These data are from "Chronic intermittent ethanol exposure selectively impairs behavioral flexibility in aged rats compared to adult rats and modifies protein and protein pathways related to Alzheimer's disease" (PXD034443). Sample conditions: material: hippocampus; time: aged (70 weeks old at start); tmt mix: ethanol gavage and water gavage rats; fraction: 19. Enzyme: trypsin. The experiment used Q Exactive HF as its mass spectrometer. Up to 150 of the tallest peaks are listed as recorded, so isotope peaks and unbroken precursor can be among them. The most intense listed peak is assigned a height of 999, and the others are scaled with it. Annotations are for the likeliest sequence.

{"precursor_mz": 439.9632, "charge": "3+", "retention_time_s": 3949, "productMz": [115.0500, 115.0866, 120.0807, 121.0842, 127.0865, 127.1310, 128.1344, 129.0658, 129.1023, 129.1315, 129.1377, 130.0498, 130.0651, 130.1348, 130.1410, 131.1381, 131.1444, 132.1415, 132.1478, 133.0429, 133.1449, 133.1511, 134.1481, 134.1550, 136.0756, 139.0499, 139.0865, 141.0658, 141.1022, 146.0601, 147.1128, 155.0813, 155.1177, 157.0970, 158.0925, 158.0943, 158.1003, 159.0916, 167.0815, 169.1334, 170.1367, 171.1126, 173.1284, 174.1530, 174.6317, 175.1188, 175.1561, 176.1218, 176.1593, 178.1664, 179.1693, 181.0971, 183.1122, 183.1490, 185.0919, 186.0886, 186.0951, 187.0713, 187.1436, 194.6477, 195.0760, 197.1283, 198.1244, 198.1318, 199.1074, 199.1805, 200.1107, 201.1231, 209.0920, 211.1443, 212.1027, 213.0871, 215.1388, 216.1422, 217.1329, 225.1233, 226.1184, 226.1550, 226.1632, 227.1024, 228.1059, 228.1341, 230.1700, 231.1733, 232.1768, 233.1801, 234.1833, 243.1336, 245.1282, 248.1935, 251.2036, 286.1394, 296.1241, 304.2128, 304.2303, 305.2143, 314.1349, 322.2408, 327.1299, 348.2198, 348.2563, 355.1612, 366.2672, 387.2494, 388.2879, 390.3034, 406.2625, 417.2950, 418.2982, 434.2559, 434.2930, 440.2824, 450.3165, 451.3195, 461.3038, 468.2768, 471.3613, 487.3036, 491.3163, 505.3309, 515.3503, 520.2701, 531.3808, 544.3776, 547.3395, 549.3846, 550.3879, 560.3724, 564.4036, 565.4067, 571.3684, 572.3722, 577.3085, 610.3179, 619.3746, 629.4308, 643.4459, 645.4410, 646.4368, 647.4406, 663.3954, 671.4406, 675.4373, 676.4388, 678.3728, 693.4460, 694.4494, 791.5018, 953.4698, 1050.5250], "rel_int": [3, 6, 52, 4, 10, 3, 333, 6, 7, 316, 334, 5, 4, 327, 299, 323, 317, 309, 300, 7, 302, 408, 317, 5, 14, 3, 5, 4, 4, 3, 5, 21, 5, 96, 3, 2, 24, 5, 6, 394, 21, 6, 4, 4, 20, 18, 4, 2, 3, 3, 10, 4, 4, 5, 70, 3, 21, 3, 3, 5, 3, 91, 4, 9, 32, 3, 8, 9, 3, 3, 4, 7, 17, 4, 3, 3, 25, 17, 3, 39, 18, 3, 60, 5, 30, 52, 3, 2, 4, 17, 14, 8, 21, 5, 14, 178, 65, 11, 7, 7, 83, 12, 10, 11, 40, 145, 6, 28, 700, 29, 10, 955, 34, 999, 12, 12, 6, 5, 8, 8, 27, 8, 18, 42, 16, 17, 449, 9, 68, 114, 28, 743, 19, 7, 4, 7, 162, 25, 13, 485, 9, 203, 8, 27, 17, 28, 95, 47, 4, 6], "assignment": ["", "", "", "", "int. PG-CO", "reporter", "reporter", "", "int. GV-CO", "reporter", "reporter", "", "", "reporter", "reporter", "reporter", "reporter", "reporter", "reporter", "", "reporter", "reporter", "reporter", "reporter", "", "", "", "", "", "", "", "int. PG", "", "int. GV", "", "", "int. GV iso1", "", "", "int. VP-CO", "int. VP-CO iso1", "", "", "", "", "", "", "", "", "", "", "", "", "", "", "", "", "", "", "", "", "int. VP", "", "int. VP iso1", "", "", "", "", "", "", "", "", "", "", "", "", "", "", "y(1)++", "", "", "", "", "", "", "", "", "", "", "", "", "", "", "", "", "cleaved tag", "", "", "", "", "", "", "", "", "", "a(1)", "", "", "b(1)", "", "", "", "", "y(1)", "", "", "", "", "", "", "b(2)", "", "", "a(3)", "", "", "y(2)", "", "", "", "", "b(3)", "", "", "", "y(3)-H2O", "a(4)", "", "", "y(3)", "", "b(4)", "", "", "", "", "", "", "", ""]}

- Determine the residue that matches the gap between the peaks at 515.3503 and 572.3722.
  Taking the difference yields 57.0219, in agreement with glycine (G), residue mass 57.0215.

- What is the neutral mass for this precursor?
  Mass (neutral) 1316.868 Da, computed as (m/z − 1.00728) × 3.

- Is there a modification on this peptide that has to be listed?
  Yes, modified as follows: a TMTpro tag on the N-terminus and a TMTpro tag on K7.

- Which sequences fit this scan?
  [TMTpro]-LPGVPVK[TMTpro] - 98%